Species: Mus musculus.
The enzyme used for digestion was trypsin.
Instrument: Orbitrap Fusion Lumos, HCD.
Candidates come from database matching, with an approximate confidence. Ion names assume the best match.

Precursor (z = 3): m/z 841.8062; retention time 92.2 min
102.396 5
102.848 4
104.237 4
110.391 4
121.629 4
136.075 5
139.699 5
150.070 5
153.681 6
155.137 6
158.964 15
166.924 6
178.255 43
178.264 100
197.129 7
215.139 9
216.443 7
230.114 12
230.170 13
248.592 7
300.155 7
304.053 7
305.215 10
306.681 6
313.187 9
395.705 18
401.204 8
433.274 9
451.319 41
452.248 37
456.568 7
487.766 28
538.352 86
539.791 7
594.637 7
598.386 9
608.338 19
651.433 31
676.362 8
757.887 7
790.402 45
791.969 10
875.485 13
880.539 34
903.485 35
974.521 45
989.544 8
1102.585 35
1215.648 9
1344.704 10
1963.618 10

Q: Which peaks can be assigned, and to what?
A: int(IT-H2O) = 197.129 | int(IT) = 215.139 | int(TQ) = 230.114 | int(LEG) = 300.155 | cleaved tag = 305.215 | int(LAQ) = 313.187 | int(GEIT) = 401.204 | b1 = 433.274 | y1 = 451.319 | y2 = 538.352 | y3 = 651.433 | b3 = 676.362 | b4 = 790.402 | a5 = 875.485 | y5 = 880.539 | b5 = 903.485 | b6 = 974.521 | b7 = 1102.585 | b8 = 1215.648 | b9 = 1344.704

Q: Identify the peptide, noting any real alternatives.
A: (+304.21)-QNENLAQLEGEITQLSK(+304.21)
ID confidence: 0.99

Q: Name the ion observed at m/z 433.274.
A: m/z 433.274 represents b1, namely the first residue (Q), charge 1+.

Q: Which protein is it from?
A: E3 ubiquitin-protein ligase TRIM7 (Trim7, Q923T7), residues 248 to 264.

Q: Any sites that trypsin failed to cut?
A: None.